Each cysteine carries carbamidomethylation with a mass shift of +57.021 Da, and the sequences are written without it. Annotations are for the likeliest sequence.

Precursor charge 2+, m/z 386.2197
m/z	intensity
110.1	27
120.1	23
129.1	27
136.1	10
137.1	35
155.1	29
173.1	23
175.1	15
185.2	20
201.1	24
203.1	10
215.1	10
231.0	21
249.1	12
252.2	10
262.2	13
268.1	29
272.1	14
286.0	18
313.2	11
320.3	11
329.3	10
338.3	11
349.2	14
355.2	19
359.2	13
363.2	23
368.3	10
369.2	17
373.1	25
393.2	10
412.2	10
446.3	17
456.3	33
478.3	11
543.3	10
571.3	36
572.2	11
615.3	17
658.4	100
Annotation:
y1 +K[Label:13C(6)15N(2)]: 155.1
y2 +L: 268.1
y3 +T: 369.2
y4 +S: 456.3
y5 +D: 571.3
y6 +S: 658.4
b2 +LS: 201.1
y1-H2O: 137.1
a2: 173.1
y5 isotope: 572.2
Best match: LSDSTLK[Label:13C(6)15N(2)]
Confidence in the match: almost certain, 99%
PTMs: a heavy SILAC label on K7; Formula: C26[13C]6H58N6[15N]2O13; Error: -2.2 ppm; Share of listed intensity explained: 43%; Cleavages seen: 6 of 6; Order not fixed by the main ion series: none

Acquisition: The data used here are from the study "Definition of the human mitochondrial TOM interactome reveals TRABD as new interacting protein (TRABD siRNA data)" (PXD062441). The sample was prepared from Homo sapiens. Sample details: strain: HEK293 Flp-In T-REx; material: whole cell lysate; medium: SILAC DMEM high glucose with 10% dialyzed FBS; time: 72 h after siRNA transfection; silac mix: TRABD siRNA versus non-targeting siRNA. The digest was prepared with trypsin. How were the spectra acquired? On Orbitrap Ascend, using HCD. Fragment masses are of low resolution, good to about 0.5 m/z.